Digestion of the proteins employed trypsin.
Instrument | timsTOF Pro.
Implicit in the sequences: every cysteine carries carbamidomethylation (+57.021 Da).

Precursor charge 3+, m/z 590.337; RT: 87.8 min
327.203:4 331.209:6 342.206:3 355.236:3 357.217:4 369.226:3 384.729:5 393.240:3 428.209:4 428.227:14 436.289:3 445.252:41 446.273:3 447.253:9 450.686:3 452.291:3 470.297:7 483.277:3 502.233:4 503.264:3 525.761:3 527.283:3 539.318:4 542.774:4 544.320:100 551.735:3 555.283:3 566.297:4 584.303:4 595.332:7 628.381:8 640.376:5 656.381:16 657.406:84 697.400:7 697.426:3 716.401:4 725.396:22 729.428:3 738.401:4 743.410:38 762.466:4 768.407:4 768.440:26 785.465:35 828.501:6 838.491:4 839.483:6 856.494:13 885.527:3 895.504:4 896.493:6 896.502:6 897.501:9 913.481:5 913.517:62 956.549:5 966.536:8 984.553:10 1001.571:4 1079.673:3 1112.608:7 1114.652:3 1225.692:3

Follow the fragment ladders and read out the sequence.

Precursor (3+) at m/z 590.337: neutral mass 1767.989 Da.

y series read C-terminus first; origin at water plus a proton (19.018):
y 331.209: +312.191 = tentatively R + R
y 445.252: +114.043 = N
y 544.320: +99.068 = V
y 657.406: +113.086 = L/I
y 785.465: +128.059 = Q
Step from the last y ion to MH+: 983.53 = residues left unassigned

Take a proton (1.007) as the start and read the b series from the N-terminus:
b 357.217: +356.210 = residues left unassigned
b 470.297: +113.080 = L/I
b 656.381: +186.084 = W
b 743.410: +87.029 = S
b 856.494: +113.084 = L/I
b 913.517: +57.023 = G
b 984.553: +71.036 = A
b 1112.608: +128.055 = Q
b 1225.692: +113.084 = L/I

Partial sequence: (356.210 Da)LWSLGAQLVN(312.191 Da). L stands for leucine or isoleucine, which have the same mass.

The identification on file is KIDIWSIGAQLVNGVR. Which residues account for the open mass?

KID weighs 356.206, for the gap of 356.210.
GVR weighs 312.191, for the gap of 312.191.
Total: 1768.000 Da calculated, 1767.989 Da from the precursor.

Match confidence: 90%
Ions assigned:
327.203: int. LVN
331.209: y3
357.217: b3
428.227: y4-NH3
445.252: y4
452.291: b4-H2O
470.297: b4
502.233: int. DIWS
544.320: y5
628.381: a5
640.376: y6-NH3
656.381: b5
657.406: y6
725.396: b6-H2O
743.410: b6
768.440: y7-NH3
785.465: y7
828.501: a7
838.491: b7-H2O
856.494: b7
885.527: a8
895.504: b8-H2O
896.493: b8-NH3
913.517: b8
966.536: b9-H2O
984.553: b9
1112.608: b10
1225.692: b11